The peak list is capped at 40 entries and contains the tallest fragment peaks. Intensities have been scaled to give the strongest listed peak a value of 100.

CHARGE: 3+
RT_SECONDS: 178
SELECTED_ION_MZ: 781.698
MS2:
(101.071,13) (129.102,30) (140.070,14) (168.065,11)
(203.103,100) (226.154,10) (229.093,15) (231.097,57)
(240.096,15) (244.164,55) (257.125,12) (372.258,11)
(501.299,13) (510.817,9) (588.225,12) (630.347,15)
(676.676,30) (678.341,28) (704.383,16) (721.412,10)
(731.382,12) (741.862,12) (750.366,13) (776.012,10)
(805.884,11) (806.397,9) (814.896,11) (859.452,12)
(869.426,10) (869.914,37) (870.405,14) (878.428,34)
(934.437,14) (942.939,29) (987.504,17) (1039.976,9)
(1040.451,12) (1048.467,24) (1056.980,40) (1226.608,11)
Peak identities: imm(Q) (101.071), y1-H2O (129.102), a2 (203.103), y2-H2O (226.154), int(NN) (229.093), b2 (231.097), y2 (244.164), int(QQ) (257.125), y3 (372.258), y4 (501.299), b5 (588.225), y5 (630.347), y6 (731.382), y12-NH3++ (741.862), y12++ (750.366), prec-NH3+++ (776.012), y13-NH3++ (805.884), y7 (859.452), y14-H2O++ (869.426), y14-NH3++ (869.914), y14++ (878.428), y15-NH3++ (934.437), y15++ (942.939), y8 (987.504), y17-NH3++ (1048.467), y17++ (1056.980), y10-NH3 (1226.608)
Candidate peptides:
1) TENNEQQQQQQQQTEEKPK (very strong)
Molecular formula: C93H151N31O40 | Monoisotopic mass: 2342.0735 Da | Source protein: Uncharacterized protein (DDB_G0292568, Q54D27) | Residues: 154-172 | Species: Dictyostelium discoideum | Observed mass: 2342.072 Da

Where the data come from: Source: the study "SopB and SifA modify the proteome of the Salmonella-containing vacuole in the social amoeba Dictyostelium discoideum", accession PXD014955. Organisms in this study: Dictyostelium discoideum and Salmonella enterica subsp. enterica serovar Typhimurium str. 14028S. Sample details: fraction: gel slice 6. The proteins underwent trypsin digestion. The measurements used Q Exactive as the mass spectrometer and HCD for fragmentation.